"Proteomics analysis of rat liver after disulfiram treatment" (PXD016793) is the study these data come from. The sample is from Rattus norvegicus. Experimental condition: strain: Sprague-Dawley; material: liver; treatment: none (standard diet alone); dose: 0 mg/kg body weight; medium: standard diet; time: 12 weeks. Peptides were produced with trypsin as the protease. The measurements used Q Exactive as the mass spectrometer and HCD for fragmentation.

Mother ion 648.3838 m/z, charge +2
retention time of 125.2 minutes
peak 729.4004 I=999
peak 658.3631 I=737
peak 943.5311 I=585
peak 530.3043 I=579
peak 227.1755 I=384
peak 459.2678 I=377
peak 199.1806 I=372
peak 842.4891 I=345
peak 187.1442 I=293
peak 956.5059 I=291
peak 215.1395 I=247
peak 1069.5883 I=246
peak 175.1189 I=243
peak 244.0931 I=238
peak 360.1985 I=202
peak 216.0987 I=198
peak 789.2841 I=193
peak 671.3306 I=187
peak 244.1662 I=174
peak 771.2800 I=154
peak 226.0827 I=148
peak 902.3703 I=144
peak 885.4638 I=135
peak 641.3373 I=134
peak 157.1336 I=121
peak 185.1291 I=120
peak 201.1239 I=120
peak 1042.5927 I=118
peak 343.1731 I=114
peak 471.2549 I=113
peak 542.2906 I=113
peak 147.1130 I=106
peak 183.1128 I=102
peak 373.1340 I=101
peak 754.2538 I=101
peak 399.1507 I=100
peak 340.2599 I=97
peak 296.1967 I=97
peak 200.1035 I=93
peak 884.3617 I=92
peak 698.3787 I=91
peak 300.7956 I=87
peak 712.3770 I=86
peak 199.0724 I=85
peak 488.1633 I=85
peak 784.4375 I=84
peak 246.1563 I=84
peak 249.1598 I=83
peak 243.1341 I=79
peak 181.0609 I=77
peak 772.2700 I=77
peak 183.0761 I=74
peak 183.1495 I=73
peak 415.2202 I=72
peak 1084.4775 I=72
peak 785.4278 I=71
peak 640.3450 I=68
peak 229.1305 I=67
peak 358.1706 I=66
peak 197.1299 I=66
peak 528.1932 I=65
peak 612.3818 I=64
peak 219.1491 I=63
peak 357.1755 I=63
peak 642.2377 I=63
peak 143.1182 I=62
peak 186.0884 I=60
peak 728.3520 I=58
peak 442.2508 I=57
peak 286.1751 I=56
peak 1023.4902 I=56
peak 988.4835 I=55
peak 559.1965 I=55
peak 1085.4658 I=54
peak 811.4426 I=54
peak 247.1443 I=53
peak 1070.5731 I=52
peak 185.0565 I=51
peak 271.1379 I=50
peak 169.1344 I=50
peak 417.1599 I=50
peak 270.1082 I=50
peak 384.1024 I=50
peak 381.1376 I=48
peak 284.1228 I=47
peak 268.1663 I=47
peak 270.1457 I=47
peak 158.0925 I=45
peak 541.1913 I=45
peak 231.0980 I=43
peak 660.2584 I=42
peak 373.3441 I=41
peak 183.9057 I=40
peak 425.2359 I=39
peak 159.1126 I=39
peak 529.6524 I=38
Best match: LLLATIEAIN[-17.0265]GGK
Confidence in the match: 70%
Precursor neutral mass: 1294.753 Da
Ions assigned:
- b_2+, 227.1755
- a_2+, 199.1806
- y_10+, 956.5059
- y_11+, 1069.5883
- y_7+, 671.3306
- y_9+, 885.4638
- y_5+, 471.2549
- y_6+, 542.2906
- y_1+, 147.1130
- b_3+, 340.2599
- y_4+, 358.1706